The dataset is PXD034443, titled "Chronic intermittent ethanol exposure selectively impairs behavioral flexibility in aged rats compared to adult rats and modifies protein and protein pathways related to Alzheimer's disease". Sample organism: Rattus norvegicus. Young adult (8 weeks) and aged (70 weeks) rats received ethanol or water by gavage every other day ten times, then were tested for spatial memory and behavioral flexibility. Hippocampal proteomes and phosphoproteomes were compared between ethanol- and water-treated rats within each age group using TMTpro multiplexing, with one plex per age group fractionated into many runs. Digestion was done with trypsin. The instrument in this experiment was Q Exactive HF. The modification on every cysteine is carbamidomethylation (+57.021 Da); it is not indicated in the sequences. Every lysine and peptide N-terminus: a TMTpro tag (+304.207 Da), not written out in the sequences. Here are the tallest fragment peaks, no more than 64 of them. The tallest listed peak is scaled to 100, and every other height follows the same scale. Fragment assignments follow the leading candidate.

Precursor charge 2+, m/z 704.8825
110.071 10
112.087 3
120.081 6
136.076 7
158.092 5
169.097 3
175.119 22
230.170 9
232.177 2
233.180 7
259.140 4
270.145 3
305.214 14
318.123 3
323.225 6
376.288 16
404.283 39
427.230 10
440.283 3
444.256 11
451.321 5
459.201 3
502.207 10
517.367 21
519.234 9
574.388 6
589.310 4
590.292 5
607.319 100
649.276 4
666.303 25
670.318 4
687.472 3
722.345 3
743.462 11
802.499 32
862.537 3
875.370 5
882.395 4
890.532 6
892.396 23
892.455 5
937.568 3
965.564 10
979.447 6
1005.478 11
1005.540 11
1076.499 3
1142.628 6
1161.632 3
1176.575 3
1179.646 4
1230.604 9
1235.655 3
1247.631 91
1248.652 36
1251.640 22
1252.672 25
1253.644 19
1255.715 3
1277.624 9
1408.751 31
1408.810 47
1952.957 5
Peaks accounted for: [(175.119, "y1"), (519.234, "y4"), (666.303, "y5"), (892.396, "y7"), (1005.478, "y8"), (404.283, "b1"), (517.367, "b2"), (743.462, "b4"), (890.532, "b5"), (158.092, "y1-NH3"), (318.123, "y2-NH3"), (502.207, "y4-NH3"), (649.276, "y5-NH3"), (875.370, "y7-NH3"), (376.288, "a1"), (862.537, "a5"), (1408.751, "precursor"), (112.087, "imm R-NH3"), (120.081, "imm F"), (305.214, "cleaved tag")]
Best hit: VLPEFPSCR, 99%
Modified residues: only the fixed ones | Chemical formula: C57[13C]7H102N14[15N]2O17S | Calculated monoisotopic mass: 1407.7505 Da | Matched intensity: 32% | Backbone bonds with an ion: 5 of 8 | From protein: Leucine rich repeat containing 40 (Lrrc40, A0A8I6GL58) | Species: Rattus norvegicus | Neutral mass: 1407.750 Da | Residues the ladder does not order: P3-E4, P6-C8
Likely interfering peptide: VLGIDYPATR [z=2] - y4 444.256, b3 574.388, y5 607.319, b4 687.472, y6 722.345, b5 802.499, y8 892.455, b6 965.564, y9 1005.540